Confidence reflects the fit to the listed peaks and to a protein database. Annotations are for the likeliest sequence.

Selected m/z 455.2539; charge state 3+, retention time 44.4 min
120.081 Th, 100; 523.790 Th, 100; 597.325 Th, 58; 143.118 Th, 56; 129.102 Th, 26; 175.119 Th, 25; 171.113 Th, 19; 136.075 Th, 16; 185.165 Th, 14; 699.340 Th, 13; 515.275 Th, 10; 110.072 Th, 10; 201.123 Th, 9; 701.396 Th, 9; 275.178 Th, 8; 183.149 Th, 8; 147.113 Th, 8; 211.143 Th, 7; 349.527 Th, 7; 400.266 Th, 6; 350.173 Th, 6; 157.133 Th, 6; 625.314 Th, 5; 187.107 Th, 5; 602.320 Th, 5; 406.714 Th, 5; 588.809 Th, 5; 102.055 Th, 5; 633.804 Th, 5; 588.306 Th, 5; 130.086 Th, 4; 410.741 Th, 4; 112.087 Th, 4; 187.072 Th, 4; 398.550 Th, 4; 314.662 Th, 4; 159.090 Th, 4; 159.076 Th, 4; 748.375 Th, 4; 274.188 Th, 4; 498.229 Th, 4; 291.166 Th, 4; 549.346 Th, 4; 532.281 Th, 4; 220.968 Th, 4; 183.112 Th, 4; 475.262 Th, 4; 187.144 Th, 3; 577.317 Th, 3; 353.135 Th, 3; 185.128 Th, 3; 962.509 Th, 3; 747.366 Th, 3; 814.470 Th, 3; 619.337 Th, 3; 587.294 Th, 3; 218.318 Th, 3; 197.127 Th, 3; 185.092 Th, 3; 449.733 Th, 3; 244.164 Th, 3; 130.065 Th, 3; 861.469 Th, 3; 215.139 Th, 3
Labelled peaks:
mz,ion
102.06,E immonium
112.09,R-NH3 immonium
120.08,F immonium
143.12,a2
171.11,b2
175.12,y1
274.19,y2
275.18,y4 2+
349.53,y8 3+
398.55,y9 3+
410.74,y6 2+
475.26,y7 2+
498.23,int(PERD)
515.28,y8-NH3 2+
523.79,y8 2+
549.35,y4
588.81,y9-NH3 2+
597.33,y9 2+
Proposed peptides: {"GLFPERDFKVR": "99%"}
Monoisotopic mass: 1362.7408 Da | Precursor error: -0.7 ppm | Bonds covered: 7 of 10 | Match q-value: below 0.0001 | Measured neutral mass: 1362.740 Da | Order taken from the database: G1-L2, R6-D7, F8-K9

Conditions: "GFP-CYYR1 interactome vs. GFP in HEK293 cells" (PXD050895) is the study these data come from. Source species: Homo sapiens. Sample details: strain: HEK293; material: cell lysate; extract: GFP-Trap affinity pull-down. Protein cleavage by trypsin. The instrument was Q Exactive HF-X, and the fragmentation method was HCD.